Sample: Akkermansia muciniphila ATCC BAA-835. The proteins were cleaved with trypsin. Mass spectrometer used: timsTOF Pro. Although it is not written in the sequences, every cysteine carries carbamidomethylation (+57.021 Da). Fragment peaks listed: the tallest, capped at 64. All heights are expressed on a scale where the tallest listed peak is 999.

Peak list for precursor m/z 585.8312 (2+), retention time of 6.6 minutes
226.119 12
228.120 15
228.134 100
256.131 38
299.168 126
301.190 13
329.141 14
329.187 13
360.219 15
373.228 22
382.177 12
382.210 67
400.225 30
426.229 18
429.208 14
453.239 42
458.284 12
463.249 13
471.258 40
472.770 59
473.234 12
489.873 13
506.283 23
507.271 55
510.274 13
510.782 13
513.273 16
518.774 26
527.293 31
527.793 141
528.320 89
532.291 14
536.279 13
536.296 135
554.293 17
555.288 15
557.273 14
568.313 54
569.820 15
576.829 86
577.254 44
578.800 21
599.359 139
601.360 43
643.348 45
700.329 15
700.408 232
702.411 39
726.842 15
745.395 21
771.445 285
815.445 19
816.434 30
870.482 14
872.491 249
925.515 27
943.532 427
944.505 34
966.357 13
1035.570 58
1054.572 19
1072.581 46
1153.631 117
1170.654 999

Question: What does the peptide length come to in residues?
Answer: Peptide length = 12 residues.

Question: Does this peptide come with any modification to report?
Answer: The answer is no.

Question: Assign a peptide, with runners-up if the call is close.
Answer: VQATATAARPGK [99%]

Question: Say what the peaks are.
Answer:
precursor 1170.654
y10 943.532
y8 771.445
y9 872.491
y7 700.408
y11-NH3²⁺ 527.793
y6 599.359
y11²⁺ 536.296
b3 299.168
b2 228.134
y5 528.320
precursor-H2O²⁺ 576.829
b4-H2O 382.210
b7 643.348
b5-H2O 453.239
b5 471.258
y11-H2O²⁺ 527.293
b4 400.225
y10-H2O 925.515
y11-NH3 1054.572
b6-H2O 554.293
b6-NH3 555.288
b9 870.482
y3 301.190

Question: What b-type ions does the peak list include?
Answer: b2, b3, b4, b5, b7 and b9.